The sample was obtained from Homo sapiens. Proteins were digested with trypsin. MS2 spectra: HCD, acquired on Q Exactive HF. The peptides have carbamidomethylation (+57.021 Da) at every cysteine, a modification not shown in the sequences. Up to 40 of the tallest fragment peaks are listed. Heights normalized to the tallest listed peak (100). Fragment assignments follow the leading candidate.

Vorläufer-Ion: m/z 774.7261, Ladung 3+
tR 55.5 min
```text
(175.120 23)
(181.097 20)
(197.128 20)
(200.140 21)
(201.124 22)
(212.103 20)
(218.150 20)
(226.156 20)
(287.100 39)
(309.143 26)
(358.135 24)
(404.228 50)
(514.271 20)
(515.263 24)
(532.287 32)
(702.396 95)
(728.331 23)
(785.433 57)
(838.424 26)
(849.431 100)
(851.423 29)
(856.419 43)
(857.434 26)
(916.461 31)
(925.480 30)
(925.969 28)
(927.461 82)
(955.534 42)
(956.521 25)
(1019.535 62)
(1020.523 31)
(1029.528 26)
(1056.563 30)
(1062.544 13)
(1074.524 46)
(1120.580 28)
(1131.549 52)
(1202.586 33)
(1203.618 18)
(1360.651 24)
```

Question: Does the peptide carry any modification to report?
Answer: Yes: oxidation on M15.

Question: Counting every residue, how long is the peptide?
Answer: Number of residues: 21.

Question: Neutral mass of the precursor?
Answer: M = (m/z − 1.00728) × 3 = 2321.156 Da.

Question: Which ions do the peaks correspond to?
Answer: [(218.150, "y2"), (404.228, "y3"), (532.287, "y4"), (702.396, "y6"), (849.431, "y7"), (1019.535, "y9"), (1120.580, "y10"), (226.156, "b2"), (856.419, "b7"), (927.461, "b8"), (1074.524, "b9"), (1131.549, "b10"), (1202.586, "b11"), (1360.651, "b13"), (200.140, "y2-H2O"), (201.124, "y2-NH3"), (515.263, "y4-NH3"), (785.433, "y7-CH4SO"), (955.534, "y9-CH4SO"), (728.331, "int. PLECLD")]

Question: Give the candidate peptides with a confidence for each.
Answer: KPLECLDAFGATGIM[+15.9949]GLQWAK
Certainty: 0.99

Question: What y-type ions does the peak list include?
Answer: y2, y3, y4, y6, y7, y9 and y10.

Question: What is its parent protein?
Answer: tRNA (guanine(27)-N(2))-dimethyltransferase (TRMT1L, Q7Z2T5), residues 275 to 295.

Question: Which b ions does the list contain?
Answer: b2, b7, b8, b9, b10, b11 and b13.

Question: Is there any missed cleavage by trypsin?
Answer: None.